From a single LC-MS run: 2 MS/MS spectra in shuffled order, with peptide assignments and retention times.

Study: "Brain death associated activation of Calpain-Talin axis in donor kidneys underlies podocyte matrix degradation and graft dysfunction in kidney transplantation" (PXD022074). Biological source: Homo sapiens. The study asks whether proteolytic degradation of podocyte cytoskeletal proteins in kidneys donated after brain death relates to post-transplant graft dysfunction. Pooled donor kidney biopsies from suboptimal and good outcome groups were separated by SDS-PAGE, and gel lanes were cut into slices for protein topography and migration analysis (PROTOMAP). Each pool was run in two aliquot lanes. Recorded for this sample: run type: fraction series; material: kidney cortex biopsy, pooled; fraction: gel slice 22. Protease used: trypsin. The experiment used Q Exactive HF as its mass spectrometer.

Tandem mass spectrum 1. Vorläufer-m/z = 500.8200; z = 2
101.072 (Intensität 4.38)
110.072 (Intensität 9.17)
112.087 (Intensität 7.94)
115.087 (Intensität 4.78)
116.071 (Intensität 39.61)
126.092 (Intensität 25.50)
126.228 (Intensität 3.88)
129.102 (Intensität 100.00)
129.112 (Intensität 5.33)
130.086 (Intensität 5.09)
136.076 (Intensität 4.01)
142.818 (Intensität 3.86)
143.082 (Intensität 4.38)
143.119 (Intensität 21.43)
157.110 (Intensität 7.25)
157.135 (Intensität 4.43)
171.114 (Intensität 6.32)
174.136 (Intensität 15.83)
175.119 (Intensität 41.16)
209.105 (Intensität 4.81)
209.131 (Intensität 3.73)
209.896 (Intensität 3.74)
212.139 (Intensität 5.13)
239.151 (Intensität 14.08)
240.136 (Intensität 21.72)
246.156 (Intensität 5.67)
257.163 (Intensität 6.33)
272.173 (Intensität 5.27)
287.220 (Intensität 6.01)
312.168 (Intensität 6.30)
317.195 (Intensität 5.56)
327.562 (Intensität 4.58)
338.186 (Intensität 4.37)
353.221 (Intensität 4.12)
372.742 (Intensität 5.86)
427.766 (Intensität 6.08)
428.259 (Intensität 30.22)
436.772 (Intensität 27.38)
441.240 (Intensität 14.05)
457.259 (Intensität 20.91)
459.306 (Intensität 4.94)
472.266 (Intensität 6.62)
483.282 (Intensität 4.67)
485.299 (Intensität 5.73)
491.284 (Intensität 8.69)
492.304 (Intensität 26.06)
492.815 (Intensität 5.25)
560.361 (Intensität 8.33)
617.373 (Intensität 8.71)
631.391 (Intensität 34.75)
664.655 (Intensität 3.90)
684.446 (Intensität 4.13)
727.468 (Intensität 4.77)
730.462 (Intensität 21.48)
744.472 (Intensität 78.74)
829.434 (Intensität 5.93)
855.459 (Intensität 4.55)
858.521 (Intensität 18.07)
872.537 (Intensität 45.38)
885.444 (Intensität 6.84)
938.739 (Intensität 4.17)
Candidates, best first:
1. KQLATK[+14.0157]AAR, high
Peak assignments: {"y(7)": 744.472, "y(8)": 872.537, "y(1)": 175.119, "y(6)": 631.391, "y(8)-NH3++": 428.259, "y(8)++": 436.772, "precursor-NH3++": 492.304, "b(2)-NH3": 240.136, "b(2)-H2O": 239.151, "y(5)": 560.361, "imm. R-NH3": 112.087, "y(1)-H2O": 157.110, "b(2)": 257.163, "y(8)-H2O++": 427.766, "y(7)++": 372.742, "y(2)": 246.156, "y(3)": 317.195, "b(4)-H2O++": 212.139, "y(4)": 459.306, "int(AA-CO)": 115.087, "imm. Q": 101.072, "int(AA)": 143.082, "b(6)": 684.446, "b(3)-NH3": 353.221}
Eluted at 18.0 min

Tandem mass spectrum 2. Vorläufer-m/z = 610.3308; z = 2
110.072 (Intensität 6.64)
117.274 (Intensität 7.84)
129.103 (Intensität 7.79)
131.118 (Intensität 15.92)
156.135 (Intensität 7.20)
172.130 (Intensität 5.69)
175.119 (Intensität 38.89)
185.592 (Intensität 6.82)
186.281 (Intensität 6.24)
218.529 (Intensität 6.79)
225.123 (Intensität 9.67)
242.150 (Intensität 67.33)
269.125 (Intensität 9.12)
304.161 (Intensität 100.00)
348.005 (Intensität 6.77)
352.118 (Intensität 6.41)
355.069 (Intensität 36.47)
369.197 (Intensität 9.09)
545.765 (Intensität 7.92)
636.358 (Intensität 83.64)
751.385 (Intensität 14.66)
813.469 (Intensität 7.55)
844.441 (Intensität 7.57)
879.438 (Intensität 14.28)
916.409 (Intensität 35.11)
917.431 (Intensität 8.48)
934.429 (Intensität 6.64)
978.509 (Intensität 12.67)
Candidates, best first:
1. LQVQN[+0.9840]GPIGHR, very high
Peak assignments: {"y(6)": 636.358, "b(2)": 242.150, "y(1)": 175.119, "y(7)": 751.385, "y(8)": 879.438, "y(9)": 978.509, "b(2)-NH3": 225.123, "y(3)": 369.197, "imm. H": 110.072}
Eluted at 30.2 min